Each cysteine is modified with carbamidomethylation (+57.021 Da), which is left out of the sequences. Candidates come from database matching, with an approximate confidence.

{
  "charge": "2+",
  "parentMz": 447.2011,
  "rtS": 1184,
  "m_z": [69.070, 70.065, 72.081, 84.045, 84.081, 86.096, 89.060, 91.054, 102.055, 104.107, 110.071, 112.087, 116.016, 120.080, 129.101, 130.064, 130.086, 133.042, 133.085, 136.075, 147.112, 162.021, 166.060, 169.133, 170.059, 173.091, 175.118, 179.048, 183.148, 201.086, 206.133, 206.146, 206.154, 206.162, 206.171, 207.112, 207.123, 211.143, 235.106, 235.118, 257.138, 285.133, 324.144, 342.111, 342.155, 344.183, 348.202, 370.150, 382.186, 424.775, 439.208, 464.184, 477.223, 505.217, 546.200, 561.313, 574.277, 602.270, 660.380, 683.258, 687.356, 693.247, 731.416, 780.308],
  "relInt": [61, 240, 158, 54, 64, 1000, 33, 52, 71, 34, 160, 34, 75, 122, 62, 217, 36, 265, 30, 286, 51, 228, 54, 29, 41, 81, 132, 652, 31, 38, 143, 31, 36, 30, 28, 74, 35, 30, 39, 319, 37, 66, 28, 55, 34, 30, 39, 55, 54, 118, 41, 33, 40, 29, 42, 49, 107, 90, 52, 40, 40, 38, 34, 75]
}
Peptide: IPHFGYC
Match probability: 0.95
PTMs: only the fixed ones | Calculated monoisotopic mass: 892.3902 Da | Precursor mass error: -2.8 ppm | Share of listed intensity explained: 59% | Cleavages seen: 5 of 6 | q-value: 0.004 | Protein: Lipoamide acyltransferase component of branched-chain alpha-keto acid dehydrogenase complex, mitochondrial (Dbt, P53395) | Residues: 273-279 | Species: Mus musculus | Precursor neutral mass: 892.388 Da | Termini: one end was not made by the enzyme | Order not fixed by the main ion series: F4-G5
Marked peaks:
- 179.048: y1
- 342.111: y2
- 546.200: y4
- 683.258: y5
- 780.308: y6
- 211.143: b2
- 348.202: b3
- 183.148: a2
- 207.123: internal PH-CO
- 235.118: internal PH
- 257.138: internal HF-CO
- 285.133: internal HF
- 342.155: internal HFG
- 382.186: internal PHF
- 439.208: internal PHFG
- 505.217: internal HFGY
- 602.270: internal PHFGY
- 70.065: imm. P
- 86.096: imm. L/I
- 110.071: imm. H
- 120.080: imm. F
- 133.042: imm. C(cam)
- 136.075: imm. Y

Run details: The sample derives from Mus musculus. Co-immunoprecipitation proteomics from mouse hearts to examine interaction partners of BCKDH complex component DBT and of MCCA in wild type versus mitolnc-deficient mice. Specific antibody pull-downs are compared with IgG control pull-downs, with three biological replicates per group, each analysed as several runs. Conditions of this sample: genotype: wild type; treatment: anti-DBT antibody pull-down. Protease used: trypsin. Acquired on Q Exactive with HCD.